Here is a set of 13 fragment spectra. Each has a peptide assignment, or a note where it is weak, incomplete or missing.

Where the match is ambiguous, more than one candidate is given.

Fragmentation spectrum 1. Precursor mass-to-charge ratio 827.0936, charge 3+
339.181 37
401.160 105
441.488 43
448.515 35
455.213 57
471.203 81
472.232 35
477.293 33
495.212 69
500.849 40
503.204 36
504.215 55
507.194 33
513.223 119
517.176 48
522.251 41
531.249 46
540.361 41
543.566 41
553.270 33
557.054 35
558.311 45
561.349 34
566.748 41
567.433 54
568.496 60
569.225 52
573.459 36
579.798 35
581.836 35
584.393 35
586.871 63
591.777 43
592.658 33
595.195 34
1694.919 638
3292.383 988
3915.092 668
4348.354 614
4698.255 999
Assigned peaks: none made
ID: unidentified

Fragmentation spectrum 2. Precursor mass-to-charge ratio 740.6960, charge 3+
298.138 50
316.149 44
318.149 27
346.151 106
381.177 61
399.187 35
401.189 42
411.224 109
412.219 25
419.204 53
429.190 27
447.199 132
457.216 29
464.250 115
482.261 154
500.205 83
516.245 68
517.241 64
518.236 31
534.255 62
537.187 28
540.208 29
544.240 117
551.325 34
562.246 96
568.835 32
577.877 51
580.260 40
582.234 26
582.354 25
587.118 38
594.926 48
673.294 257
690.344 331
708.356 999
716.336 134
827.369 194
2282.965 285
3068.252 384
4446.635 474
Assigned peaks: 708.356: y6; 690.344: y6-H2O; 482.261: y4; 464.250: y4-H2O; 411.224: y3; 298.138: b3-H2O; 316.149: b3; 399.187: int PEAT
ID: TVDLVEIYDEPTHPEATYK
Estimated confidence: 60%

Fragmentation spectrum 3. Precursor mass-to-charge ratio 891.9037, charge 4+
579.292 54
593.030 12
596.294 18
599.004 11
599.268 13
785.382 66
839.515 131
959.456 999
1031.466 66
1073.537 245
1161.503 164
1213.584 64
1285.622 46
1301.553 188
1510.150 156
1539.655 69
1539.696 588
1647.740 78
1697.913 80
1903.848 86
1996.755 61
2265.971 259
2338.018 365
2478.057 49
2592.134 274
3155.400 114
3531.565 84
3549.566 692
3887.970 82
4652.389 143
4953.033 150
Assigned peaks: none made
ID: unassigned

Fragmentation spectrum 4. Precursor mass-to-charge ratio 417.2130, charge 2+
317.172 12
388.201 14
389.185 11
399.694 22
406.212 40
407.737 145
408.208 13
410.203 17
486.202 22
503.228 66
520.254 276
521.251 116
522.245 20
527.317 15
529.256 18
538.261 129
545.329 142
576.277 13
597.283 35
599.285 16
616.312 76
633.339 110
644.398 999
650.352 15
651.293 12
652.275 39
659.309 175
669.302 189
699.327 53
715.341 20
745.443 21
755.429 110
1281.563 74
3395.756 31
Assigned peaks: 520.254: y4; 669.302: b6-H2O; 538.261: b5-H2O; 633.339: y5; 616.312: y5-NH3; 503.228: y4-NH3; 406.212: y3; 410.203: b4-H2O; 388.201: y3-H2O; 408.208: precursor-H2O^2; 317.172: y5^2; 389.185: y3-NH3
ID: EALNQMK
Estimated confidence: 90%
Molecular formula: C34H60N10O12S | Theoretical neutral mass: 832.4113 Da | Explained intensity: 31% | From protein: Small, acid-soluble spore protein alpha (sspA, Q183C2) | Residues: 17-23 | Order taken from the database: E1-A2, Q5-K7

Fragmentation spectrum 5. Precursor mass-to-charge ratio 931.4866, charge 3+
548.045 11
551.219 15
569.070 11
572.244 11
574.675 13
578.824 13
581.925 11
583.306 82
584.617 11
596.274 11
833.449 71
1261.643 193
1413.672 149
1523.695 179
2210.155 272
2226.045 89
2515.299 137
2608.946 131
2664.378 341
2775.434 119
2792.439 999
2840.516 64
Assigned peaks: 2792.439: precursor; 2210.155: b20; 1261.643: y11; 2515.299: b23; 583.306: y5; 833.449: y7
ID: KGGTFVLNTIWDQAGLEEHLPAHMK
Estimated confidence: 60%

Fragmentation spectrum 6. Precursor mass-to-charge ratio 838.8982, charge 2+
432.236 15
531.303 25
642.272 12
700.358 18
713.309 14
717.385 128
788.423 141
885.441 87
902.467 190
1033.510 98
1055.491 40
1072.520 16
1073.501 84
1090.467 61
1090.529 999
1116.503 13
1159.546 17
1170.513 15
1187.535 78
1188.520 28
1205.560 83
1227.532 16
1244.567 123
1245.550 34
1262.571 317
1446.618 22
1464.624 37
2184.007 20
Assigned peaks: 1090.529: y9; 717.385: y6; 1073.501: b9; 1055.491: b9-H2O; 700.358: y6-NH3; 1072.520: y9-H2O
ID: EESIQNMQIQVDDK
Estimated confidence: 55%

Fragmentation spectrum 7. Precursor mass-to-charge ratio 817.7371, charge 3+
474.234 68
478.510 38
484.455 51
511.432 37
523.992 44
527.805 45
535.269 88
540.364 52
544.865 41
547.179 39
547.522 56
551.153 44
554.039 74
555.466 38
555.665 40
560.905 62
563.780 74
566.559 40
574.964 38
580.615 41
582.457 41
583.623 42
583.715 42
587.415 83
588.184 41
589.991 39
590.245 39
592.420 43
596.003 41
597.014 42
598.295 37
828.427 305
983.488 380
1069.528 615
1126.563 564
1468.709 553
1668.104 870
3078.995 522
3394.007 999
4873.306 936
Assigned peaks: none made
ID: none found

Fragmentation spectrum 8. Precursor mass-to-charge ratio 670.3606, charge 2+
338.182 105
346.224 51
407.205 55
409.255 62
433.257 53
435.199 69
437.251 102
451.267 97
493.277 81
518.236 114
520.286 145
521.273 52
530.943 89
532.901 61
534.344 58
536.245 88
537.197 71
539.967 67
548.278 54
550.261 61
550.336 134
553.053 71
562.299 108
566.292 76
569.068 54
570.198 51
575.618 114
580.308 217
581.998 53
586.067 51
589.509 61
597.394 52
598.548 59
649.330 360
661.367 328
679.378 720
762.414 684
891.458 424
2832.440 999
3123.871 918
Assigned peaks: 679.378: b6; 661.367: b6-H2O; 550.336: b5; 437.251: b4; 409.255: a4
ID: VSHLLEVTEIAE
Estimated confidence: 70%

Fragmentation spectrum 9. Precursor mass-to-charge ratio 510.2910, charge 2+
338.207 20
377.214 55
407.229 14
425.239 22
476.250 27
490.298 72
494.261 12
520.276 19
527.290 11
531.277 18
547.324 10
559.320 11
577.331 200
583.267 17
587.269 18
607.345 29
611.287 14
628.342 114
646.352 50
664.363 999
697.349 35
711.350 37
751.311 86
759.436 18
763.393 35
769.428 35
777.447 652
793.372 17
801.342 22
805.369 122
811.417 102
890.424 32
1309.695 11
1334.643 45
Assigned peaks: 664.363: y6; 777.447: y7; 577.331: y5; 490.298: y4; 377.214: y3; 646.352: y6-H2O; 425.239: b4-H2O; 338.207: b3-H2O; 759.436: y7-H2O; 559.320: y5-H2O
ID: EIISSITTR
Estimated confidence: 99%
Molecular formula: C43H78N12O16 | Theoretical neutral mass: 1018.5659 Da | Explained intensity: 70% | From protein: Phage protein (CD630_09760, Q183Y1) | Residues: 122-130 | Order taken from the database: E1-I2, T7-R9

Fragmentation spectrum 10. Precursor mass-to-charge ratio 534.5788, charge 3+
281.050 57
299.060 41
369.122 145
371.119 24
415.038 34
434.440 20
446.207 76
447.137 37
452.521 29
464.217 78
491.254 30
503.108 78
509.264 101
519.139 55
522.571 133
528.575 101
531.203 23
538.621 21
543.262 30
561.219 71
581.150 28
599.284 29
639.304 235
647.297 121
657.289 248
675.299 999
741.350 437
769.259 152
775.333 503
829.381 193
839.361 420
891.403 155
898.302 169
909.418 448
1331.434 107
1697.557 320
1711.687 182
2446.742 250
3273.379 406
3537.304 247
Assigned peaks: none made
ID: no peptide assigned

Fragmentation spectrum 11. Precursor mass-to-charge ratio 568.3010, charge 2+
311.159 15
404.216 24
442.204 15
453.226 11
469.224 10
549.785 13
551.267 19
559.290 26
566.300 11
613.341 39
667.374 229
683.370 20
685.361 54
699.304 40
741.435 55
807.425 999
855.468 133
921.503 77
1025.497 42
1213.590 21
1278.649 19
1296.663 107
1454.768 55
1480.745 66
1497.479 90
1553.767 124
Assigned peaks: none made
ID: none found

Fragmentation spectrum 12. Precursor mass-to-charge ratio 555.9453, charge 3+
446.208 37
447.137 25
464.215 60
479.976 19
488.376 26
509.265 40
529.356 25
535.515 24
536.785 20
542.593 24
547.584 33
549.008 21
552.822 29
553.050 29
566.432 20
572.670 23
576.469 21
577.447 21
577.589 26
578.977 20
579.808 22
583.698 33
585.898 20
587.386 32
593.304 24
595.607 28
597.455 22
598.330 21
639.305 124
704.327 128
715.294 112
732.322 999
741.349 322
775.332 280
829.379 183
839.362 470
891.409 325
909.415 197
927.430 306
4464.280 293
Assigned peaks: none made
ID: unidentified

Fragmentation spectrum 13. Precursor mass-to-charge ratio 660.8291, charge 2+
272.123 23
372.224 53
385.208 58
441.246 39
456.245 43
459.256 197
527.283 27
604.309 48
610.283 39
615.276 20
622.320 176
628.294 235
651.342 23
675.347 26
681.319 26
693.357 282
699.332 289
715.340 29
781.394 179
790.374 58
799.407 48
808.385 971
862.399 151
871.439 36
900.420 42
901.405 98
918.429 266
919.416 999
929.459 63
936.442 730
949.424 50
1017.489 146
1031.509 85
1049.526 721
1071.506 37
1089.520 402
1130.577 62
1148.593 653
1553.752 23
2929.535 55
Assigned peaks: 919.416: y8-NH3; 936.442: y8; 1049.526: y9; 1148.593: y10; 918.429: y8-H2O; 1031.509: y9-H2O; 1130.577: y10-H2O; 790.374: y7-NH3; 385.208: b4; 272.123: b3
ID: GDVIETLTTDEK
Estimated confidence: 60%

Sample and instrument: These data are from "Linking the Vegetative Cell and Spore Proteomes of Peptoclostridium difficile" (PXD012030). Biological source: Clostridioides difficile 630. Conditions of this sample: strain: 630; method: 15N metabolic labelling; ZIC-HILIC fractionation; nanoLC FT-ICR MS/MS. Digest: trypsin.